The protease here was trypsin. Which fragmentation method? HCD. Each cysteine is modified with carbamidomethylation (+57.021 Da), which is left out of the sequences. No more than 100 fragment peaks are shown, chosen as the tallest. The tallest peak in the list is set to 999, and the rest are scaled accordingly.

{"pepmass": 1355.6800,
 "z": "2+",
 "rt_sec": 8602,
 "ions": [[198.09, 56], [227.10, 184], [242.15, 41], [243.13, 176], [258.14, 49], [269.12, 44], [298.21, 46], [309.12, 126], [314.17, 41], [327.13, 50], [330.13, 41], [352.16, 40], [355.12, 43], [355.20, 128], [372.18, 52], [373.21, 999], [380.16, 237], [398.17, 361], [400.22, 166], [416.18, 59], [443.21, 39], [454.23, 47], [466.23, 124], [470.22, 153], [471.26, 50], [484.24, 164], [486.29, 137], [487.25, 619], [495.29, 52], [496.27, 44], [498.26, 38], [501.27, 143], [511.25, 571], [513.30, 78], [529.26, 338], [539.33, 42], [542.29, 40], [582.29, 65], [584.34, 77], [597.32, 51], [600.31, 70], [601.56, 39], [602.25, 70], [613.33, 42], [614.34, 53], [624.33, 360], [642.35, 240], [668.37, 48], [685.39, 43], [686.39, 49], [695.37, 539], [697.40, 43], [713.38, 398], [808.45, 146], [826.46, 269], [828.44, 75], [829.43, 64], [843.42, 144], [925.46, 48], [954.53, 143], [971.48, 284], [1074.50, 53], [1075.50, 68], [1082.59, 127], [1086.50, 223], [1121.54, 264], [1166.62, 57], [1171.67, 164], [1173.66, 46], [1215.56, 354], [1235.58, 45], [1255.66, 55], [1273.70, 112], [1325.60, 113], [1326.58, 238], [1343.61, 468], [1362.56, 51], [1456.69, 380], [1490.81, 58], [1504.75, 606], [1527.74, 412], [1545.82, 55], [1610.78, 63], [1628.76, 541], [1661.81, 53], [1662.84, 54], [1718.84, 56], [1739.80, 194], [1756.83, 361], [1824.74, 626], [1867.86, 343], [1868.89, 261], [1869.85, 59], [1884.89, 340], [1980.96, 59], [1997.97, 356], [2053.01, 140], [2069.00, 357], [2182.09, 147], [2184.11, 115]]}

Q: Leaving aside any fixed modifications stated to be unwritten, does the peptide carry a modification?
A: No, nothing to report.

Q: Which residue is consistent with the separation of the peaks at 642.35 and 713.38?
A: The step is 71.03; alanine (A) has residue mass 71.04 and matches it.

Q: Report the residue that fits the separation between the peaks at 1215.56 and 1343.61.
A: The separation is 128.05, consistent with glutamine (Q) at residue mass 128.06.

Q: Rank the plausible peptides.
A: {"EAGSALLALQQTALQEDQENINPEK": 0.99}

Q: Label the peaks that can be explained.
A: 373.21 is y3 | 487.25 is y4 | 511.25 is b6-H2O | 1628.76 is y14 | 695.37 is b8-H2O | 1343.61 is y11 | 1527.74 is y13 | 713.38 is b8 | 1456.69 is y12 | 398.17 is b5-H2O | 1756.83 is y15 | 624.33 is b7-H2O | 2069.00 is y18 | 1997.97 is y17 | 1215.56 is y10 | 1867.86 is y16-NH3 | 1884.89 is y16 | 529.26 is b6 | 971.48 is y8 | 826.46 is b9 | 642.35 is b7 | 1326.58 is y11-NH3 | 1086.50 is y9 | 1739.80 is y15-NH3 | 227.10 is int(PE) | 470.22 is y4-NH3 | 2182.09 is y19 | 808.45 is b9-H2O | 843.42 is y7 | 501.27 is a6 | 954.53 is b10 | 355.20 is y3-H2O | 1082.59 is b11 | 1325.60 is y11-H2O | 1610.78 is y14-H2O | 1980.96 is y17-NH3 | 416.18 is b5 | 1166.62 is b12-NH3 | 327.13 is b4-H2O | 471.26 is int(LQQT) | 258.14 is y2-H2O | 454.23 is int(INPE) | 298.21 is int(ALL) | 242.15 is int(LQ)

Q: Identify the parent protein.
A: Cyclin-A2 (CCNA2, P20248), residues 13 to 37.

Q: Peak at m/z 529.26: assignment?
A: m/z: 529.26 | Ion: b6 | Description: the first 6 residues (EAGSAL), charge 1+

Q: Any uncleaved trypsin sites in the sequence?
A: The peptide contains none.